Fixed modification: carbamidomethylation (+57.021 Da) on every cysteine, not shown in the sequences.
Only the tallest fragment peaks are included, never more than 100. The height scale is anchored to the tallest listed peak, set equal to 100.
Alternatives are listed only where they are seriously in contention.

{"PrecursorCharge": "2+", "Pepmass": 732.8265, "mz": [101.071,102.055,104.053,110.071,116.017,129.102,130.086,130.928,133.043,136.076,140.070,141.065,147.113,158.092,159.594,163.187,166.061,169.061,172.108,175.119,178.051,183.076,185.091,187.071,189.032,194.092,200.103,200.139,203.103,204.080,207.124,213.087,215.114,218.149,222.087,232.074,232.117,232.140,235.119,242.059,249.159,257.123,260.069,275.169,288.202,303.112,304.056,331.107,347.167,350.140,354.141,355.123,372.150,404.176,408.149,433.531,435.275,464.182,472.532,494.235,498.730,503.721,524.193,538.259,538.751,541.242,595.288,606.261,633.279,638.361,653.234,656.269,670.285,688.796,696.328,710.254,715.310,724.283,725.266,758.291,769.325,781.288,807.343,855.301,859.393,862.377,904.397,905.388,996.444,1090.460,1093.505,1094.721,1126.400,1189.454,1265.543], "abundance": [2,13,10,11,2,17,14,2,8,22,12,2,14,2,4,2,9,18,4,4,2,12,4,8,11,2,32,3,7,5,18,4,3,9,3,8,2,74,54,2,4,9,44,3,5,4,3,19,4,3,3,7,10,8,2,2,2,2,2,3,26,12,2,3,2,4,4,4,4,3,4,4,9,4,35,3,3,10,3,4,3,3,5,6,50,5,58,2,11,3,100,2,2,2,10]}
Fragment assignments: y1 at 175.119 | y2 at 232.140 | y3 at 347.167 | y4 at 494.235 | y5 at 595.288 | y6 at 696.328 | y7 at 859.393 | y8 at 996.444 | y8(2+) at 498.730 | y9 at 1093.505 | y11 at 1265.543 | y11(2+) at 633.279 | b2 at 200.103 | b3 at 257.123 | b4 at 372.150 | b6 at 606.261 | b7 at 769.325 | y1-17 at 158.092 | y2-17 at 215.114 | y12-17(2+) at 688.796 | b2-17 at 183.076 | b4-18 at 354.141 | b4-17 at 355.123 | a2 at 172.108 | internal-DP-28 at 185.091 | internal-TT at 203.103 | internal-PH-28 at 207.124 | internal-DP at 213.087 | internal-PH at 235.119 | immonium Q at 101.071 | immonium H at 110.071 | immonium Y at 136.076
First choice: AQGDPHYTTFDGR (99%)
Molecular formula: C63H89N19O22
Calculated mass: 1463.6430 Da
Share of listed intensity explained: 55%
Cleavages seen: 11 of 12
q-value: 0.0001
Neutral mass: 1463.638 Da

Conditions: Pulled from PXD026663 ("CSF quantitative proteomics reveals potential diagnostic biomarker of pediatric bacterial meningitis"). In terms of species, the sample is from Homo sapiens. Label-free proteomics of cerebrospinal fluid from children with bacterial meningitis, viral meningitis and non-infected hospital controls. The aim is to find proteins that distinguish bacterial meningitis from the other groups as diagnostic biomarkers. Experimental condition: material: cerebrospinal fluid. The digesting enzyme was trypsin. Which instrument? Q Exactive. These are deconvoluted peaks, so an ion of higher charge, the precursor included, can appear at its 1+ m/z.